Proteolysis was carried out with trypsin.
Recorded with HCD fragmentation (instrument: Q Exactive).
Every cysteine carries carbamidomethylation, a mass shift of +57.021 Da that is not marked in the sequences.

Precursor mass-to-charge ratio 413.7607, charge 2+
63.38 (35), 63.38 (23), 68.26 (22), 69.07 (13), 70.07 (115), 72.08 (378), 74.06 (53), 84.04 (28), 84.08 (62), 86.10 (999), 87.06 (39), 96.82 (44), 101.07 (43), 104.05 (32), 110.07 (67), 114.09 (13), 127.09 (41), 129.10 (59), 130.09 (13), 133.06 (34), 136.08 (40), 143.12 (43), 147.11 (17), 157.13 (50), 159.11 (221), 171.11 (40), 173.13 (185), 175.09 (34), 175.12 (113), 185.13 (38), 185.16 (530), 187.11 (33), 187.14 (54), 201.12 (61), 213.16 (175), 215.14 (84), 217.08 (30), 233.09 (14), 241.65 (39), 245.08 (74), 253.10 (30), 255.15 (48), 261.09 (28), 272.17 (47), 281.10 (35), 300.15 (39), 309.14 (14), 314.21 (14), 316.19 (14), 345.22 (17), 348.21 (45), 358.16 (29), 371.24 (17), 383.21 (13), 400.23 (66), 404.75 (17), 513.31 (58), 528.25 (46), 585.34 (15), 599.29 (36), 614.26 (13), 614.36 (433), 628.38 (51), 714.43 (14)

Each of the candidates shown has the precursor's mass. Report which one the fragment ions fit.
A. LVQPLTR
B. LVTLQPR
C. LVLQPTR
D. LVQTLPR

B, which is LVTLQPR. For the b and y ions, the match counts are 3 for A, 7 for B, 3 for C and 4 for D.

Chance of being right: 95%
Ions assigned: 86.10 [imm(L/I)], 185.16 [a2], 614.36 [y5], 72.08 [imm(V)], 173.13 [VT-28 internal], 213.16 [b2], 70.07 [imm(P)], 175.12 [y1], 215.14 [TL internal], 400.23 [y3], 201.12 [VT internal], 513.31 [y4], 187.14 [TL-28 internal], 74.06 [imm(T)], 255.15 [y2-17], 272.17 [y2], 348.21 [y6-18^2], 101.07 [imm(Q)], 84.04 [imm(Q-17)], 404.75 [prec-18^2], 314.21 [b3], 383.21 [y3-17]